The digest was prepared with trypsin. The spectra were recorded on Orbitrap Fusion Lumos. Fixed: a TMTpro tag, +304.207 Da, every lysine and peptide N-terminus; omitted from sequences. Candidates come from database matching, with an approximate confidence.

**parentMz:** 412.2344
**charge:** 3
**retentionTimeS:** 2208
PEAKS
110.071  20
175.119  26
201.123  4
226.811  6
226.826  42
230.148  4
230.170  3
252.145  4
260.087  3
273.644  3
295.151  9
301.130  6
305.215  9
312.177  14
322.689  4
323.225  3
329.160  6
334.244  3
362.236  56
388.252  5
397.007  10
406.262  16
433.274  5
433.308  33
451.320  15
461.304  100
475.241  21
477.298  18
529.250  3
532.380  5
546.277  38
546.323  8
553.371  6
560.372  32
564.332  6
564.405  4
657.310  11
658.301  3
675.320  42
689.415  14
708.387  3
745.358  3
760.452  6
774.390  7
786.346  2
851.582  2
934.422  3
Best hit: GVVEAYHR
Estimated confidence: confident, 99%
Other possibilities: none
Theoretical neutral mass: 1233.6791 Da
Intensity explained: 72%
Cleavages seen: 7 of 7
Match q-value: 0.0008
Order taken from the database: none
Fragment matches: 110.071 is imm(H); 175.119 is y1; 273.644 is y4^2+; 295.151 is y2-NH3; 301.130 is internal YH; 305.215 is whole tag; 312.177 is y2; 329.160 is y5-H2O^2+; 334.244 is a1; 362.236 is b1; 433.308 is a2; 461.304 is b2; 475.241 is y3; 529.250 is y4-NH3; 532.380 is a3; 546.277 is y4; 560.372 is b3; 657.310 is y5-H2O; 675.320 is y5; 689.415 is b4; 760.452 is b5; 774.390 is y6